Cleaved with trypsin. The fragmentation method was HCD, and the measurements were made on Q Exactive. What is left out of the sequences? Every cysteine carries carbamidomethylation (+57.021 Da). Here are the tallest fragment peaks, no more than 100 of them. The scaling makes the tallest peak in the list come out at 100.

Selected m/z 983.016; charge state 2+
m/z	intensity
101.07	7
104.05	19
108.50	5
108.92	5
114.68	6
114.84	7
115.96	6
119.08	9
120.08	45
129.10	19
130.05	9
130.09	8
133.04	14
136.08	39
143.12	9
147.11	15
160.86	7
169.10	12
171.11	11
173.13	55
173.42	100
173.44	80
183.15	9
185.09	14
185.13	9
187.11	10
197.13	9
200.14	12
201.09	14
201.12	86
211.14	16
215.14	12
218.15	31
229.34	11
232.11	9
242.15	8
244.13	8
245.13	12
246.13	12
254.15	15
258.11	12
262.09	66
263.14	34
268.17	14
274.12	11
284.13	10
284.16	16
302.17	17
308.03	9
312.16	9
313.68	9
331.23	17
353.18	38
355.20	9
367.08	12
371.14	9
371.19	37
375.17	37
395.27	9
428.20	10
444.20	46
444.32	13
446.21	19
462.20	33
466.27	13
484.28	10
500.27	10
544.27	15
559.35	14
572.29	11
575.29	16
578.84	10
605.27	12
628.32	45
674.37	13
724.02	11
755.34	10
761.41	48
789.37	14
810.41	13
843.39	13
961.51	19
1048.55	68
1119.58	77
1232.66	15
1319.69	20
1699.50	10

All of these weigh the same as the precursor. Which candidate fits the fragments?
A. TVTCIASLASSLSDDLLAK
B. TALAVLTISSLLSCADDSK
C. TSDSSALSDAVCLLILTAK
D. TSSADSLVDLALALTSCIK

A: TVTCIASLASSLSDDLLAK. b and y ions with a match: 16 for A, 1 for B, 2 for C and 1 for D.

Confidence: 0.99
Fragment annotation: 201.12 [b2] | 1119.58 [y11] | 1048.55 [y10] | 173.13 [a2] | 761.41 [y7] | 444.20 [b4-H2O] | 628.32 [b6-H2O] | 375.17 [TCI internal] | 462.20 [b4] | 218.15 [y2] | 1319.69 [y13] | 961.51 [y9] | 446.21 [TCIA internal] | 129.10 [y1-H2O] | 331.23 [y3] | 302.17 [b3] | 284.16 [b3-H2O] | 575.29 [b5] | 147.11 [y1] | 1232.66 [y12] | 133.04 [immonium C(cam)] | 559.35 [y5] | 674.37 [y6] | 444.32 [y4] | 200.14 [y2-H2O] | 130.09 [y1-NH3]